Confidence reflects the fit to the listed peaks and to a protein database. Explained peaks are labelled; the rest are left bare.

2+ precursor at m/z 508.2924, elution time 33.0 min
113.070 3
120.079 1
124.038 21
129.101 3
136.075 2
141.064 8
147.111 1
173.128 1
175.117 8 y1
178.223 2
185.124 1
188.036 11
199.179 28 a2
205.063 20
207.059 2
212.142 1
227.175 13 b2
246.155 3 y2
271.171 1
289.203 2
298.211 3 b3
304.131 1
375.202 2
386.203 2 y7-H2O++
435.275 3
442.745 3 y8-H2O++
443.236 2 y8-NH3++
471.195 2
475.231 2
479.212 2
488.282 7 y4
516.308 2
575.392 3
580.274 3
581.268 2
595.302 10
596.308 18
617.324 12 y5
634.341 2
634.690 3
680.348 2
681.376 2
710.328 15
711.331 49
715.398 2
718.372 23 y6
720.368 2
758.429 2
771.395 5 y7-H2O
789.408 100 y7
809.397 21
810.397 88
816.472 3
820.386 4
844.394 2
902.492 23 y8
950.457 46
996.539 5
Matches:
* ILATELEAR, probability 99%
Mods: none
Precursor error: -0.7 ppm
Bond coverage: 7 of 8
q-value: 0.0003
Protein match: Canopy b (CNPYb, Q9VVW7)
Location: 41-49
Neutral mass: 1014.570 Da
Order not shown by the fragments: L6-E7
Probably mixed in: GM(+15.99)VDC(+57.02)FIR, 2+, precursor 507.23. Ions: b2 (205.06), b3 (304.13), y4 (595.30), y5 (710.33), y6 (809.40)

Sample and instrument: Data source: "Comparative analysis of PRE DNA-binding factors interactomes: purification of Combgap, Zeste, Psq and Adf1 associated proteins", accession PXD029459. The material is from Drosophila melanogaster. S2 nuclear extract immunoprecipitated with antibody-coupled protein A Sepharose, SDS elution, TCA precipitation, SDC reduction/alkylation, trypsin digestion, SDB-RPS StageTip cleanup; nanoLC C18 reverse phase, Orbitrap Fusion Lumos, DDA with HCD. Sample conditions: strain: S2 cells; material: nuclear extract; extract: immunoprecipitation eluate. The protein sample was treated with trypsin for digestion. The instrument in this experiment was Orbitrap Fusion Lumos.